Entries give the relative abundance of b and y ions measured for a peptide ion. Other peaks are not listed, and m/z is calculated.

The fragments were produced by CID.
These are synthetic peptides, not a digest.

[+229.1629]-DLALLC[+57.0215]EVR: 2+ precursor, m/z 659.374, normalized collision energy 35
274.187 66 <y2>
345.197 51 <b1>
403.230 5 <y3>
430.737 9 <y7++>
458.281 28 <b2>
529.318 46 <b3>
563.261 13 <y4>
642.402 67 <b4>
676.345 22 <y5>
755.486 72 <b5>
789.429 28 <y6>
860.466 39 <y7>
915.517 27 <b6>
973.550 60 <y8>
1044.560 100 <b7>
1143.628 25 <b8>

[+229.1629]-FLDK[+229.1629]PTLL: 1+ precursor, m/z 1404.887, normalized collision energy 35
490.323 3 <b2>
605.350 44 <b3>
800.544 89 <y5>
915.571 8 <y6>
962.608 100 <b4>
1028.655 12 <y7>
1059.660 5 <b5>
1160.708 19 <b6>
1273.792 62 <b7>

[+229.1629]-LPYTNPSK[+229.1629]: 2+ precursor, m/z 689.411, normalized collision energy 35
343.254 39 <b1>
376.276 5 <y1>
440.307 1 <b2>
463.308 3 <y2>
518.287 8 <y7++>
560.361 28 <y3>
603.370 5 <b3>
674.403 17 <y4>
704.418 4 <b4>
775.451 10 <y5>
818.461 13 <b5>
938.514 3 <y6>
1002.546 2 <b7>
1035.567 100 <y7>

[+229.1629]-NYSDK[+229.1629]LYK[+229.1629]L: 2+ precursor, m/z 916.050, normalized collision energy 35
344.213 7 <b1>
489.360 10 <y2>
507.276 3 <b2>
533.800 2 <b5++>
561.886 53 <y5++>
590.342 3 <b6++>
594.308 4 <b3>
619.400 3 <y6++>
652.423 14 <y3>
662.916 4 <y7++>
671.874 19 <b7++>
709.335 59 <b4>
744.447 9 <y8++>
765.507 15 <y4>
850.503 100 <b8++>
1066.593 8 <b5>
1122.765 40 <y5>
1179.677 10 <b6>
1237.792 4 <y6>
1324.824 5 <y7>
1342.741 9 <b7>
1487.887 4 <y8>

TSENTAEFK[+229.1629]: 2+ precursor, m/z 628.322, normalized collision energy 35
189.087 2 <b2>
318.130 3 <b3>
376.276 75 <y1>
412.739 3 <y5++>
432.173 11 <b4>
469.761 5 <y6++>
523.344 100 <y2>
533.220 16 <b5>
534.282 17 <y7++>
577.798 6 <y8++>
604.257 27 <b6>
652.387 92 <y3>
723.424 51 <y4>
733.300 24 <b7>
824.472 16 <y5>
880.368 26 <b8>
938.514 13 <y6>
1067.557 5 <y7>

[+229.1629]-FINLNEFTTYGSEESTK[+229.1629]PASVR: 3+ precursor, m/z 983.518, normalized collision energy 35
361.219 4 <y3>
377.239 40 <b1>
432.257 9 <y4>
443.787 7 <y6++>
490.323 40 <b2>
494.311 11 <y7++>
529.309 88 <y5>
537.827 49 <y8++>
602.348 42 <y9++>
604.366 56 <b3>
666.870 11 <y10++>
710.386 30 <y11++>
717.450 46 <b4>
738.896 32 <y12++>
820.428 11 <y13++>
831.493 39 <b5>
870.952 30 <y14++>
886.567 26 <y6>
921.476 51 <y15++>
960.535 86 <b6>
987.615 4 <y7>
995.010 23 <y16++>
1059.531 18 <y17++>
1074.647 25 <y8>
1107.604 51 <b7>
1116.553 49 <y18++>
1173.095 30 <y19++>
1203.689 32 <y9>
1208.651 26 <b8>
1210.623 100 <b17++>
1230.116 89 <y20++>
1259.149 5 <b18++>
1286.658 72 <y21++>
1294.668 19 <b19++>
1309.699 18 <b9>
1332.732 14 <y10>
1338.184 23 <b20++>
1387.718 74 <b21++>
1419.764 12 <y11>
1472.762 5 <b10>
1476.786 42 <y12>
1529.784 7 <b11>
1616.816 4 <b12>
1639.849 12 <y13>
1745.858 16 <b13>
1874.901 9 <b14>
1961.933 2 <b15>
1989.013 4 <y16>

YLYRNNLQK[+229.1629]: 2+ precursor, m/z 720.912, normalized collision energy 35
277.155 12 <b2>
376.276 100 <y1>
440.218 5 <b3>
469.248 3 <b7++>
501.306 22 <y6++>
504.334 88 <y2>
533.277 3 <b8++>
582.838 29 <y7++>
596.319 51 <b4>
617.418 59 <y3>
639.380 34 <y8++>
710.362 24 <b5>
731.461 37 <y4>
824.405 19 <b6>
845.504 95 <y5>
937.489 19 <b7>
1001.605 8 <y6>
1065.548 59 <b8>
1164.669 7 <y7>

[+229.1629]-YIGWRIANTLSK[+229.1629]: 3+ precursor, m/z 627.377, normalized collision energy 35
376.276 6 <y1>
393.234 8 <b1>
453.263 6 <b5++>
463.308 16 <y2>
506.318 5 <b2>
509.805 1 <b6++>
545.324 2 <b7++>
563.339 6 <b3>
566.356 1 <y8++>
576.392 10 <y3>
602.345 6 <b8++>
652.869 4 <b9++>
659.396 3 <y9++>
677.440 6 <y4>
687.906 9 <y10++>
709.411 5 <b10++>
744.448 20 <y11++>
749.418 4 <b4>
752.927 3 <b11++>
791.482 5 <y5>
862.520 100 <y6>
975.604 4 <y7>

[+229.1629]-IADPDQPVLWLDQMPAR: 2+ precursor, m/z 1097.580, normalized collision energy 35
343.209 9 <y3>
414.291 9 <b2>
474.249 2 <y4>
529.318 100 <b3>
602.308 26 <y5>
626.371 2 <b4>
717.335 6 <y6>
741.398 46 <b5>
830.419 9 <y7>
869.457 15 <b6>
890.938 2 <y15++>
926.457 2 <y16++>
966.509 2 <b7>
1016.498 12 <y8>
1065.578 28 <b8>
1129.582 8 <y9>
1178.662 9 <b9>
1228.651 2 <y10>
1325.703 15 <y11>
1364.741 5 <b10>
1453.762 27 <y12>
1477.825 2 <b11>
1568.789 2 <y13>
1592.852 10 <b12>
1665.842 72 <y14>
1720.911 2 <b13>
1780.869 4 <y15>
1851.906 5 <y16>

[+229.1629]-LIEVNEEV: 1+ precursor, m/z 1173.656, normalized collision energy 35
343.254 6 <b1>
456.338 19 <b2>
585.381 56 <b3>
684.449 42 <b4>
798.492 35 <b5>
831.409 2 <y7>
927.535 65 <b6>
1056.578 100 <b7>